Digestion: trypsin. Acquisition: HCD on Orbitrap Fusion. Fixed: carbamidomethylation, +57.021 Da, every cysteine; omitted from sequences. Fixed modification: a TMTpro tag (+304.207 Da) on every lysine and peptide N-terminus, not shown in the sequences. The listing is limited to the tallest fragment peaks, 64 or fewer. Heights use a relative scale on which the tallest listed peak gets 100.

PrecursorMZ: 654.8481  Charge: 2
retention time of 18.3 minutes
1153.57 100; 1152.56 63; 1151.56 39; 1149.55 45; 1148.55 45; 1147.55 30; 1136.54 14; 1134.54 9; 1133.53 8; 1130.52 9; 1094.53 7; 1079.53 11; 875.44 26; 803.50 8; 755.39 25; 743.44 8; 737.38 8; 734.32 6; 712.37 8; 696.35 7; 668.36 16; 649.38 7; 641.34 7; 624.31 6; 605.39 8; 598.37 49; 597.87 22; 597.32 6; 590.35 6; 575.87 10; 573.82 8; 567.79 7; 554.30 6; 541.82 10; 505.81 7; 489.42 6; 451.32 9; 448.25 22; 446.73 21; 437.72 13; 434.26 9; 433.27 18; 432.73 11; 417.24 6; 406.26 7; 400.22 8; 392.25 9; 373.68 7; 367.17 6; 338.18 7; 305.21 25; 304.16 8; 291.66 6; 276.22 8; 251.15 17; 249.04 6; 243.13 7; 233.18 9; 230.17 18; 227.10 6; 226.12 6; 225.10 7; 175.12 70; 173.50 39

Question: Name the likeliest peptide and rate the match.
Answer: EYASHLER
Match confidence: confident, 99%

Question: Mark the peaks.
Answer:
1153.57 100 [unknown]; 1152.56 63 [unknown]; 1151.56 39 [unknown]; 1149.55 45 [unknown]; 1148.55 45 [unknown]; 1147.55 30 [unknown]; 1136.54 14 [unknown]; 1134.54 9 [unknown]; 1133.53 8 [unknown]; 1130.52 9 [unknown]; 1094.53 7 [unknown]; 1079.53 11 [unknown]; 875.44 26 [y7]; 803.50 8 [unknown]; 755.39 25 [b4]; 743.44 8 [unknown]; 737.38 8 [b4-H2O]; 734.32 6 [unknown]; 712.37 8 [y6]; 696.35 7 [unknown]; 668.36 16 [b3]; 649.38 7 [unknown]; 641.34 7 [y5]; 624.31 6 [y5-NH3]; 605.39 8 [unknown]; 598.37 49 [unknown]; 597.87 22 [unknown]; 597.32 6 [b2]; 590.35 6 [unknown]; 575.87 10 [unknown]; 573.82 8 [unknown]; 567.79 7 [b7++]; 554.30 6 [y4]; 541.82 10 [unknown]; 505.81 7 [unknown]; 489.42 6 [unknown]; 451.32 9 [unknown]; 448.25 22 [unknown]; 446.73 21 [b5++]; 437.72 13 [b5-H2O++]; 434.26 9 [b1]; 433.27 18 [unknown]; 432.73 11 [unknown]; 417.24 6 [y3]; 406.26 7 [a1]; 400.22 8 [y3-NH3]; 392.25 9 [unknown]; 373.68 7 [unknown]; 367.17 6 [unknown]; 338.18 7 [int(SHL)]; 305.21 25 [cleaved tag]; 304.16 8 [y2]; 291.66 6 [unknown]; 276.22 8 [unknown]; 251.15 17 [unknown]; 249.04 6 [unknown]; 243.13 7 [unknown]; 233.18 9 [unknown]; 230.17 18 [unknown]; 227.10 6 [unknown]; 226.12 6 [unknown]; 225.10 7 [unknown]; 175.12 70 [y1]; 173.50 39 [unknown]

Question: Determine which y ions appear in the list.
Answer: y1, y2, y3, y4, y5, y6 and y7.

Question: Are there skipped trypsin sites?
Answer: The peptide contains none.

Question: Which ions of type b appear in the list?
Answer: b1, b2, b3, b4, b5 and b7.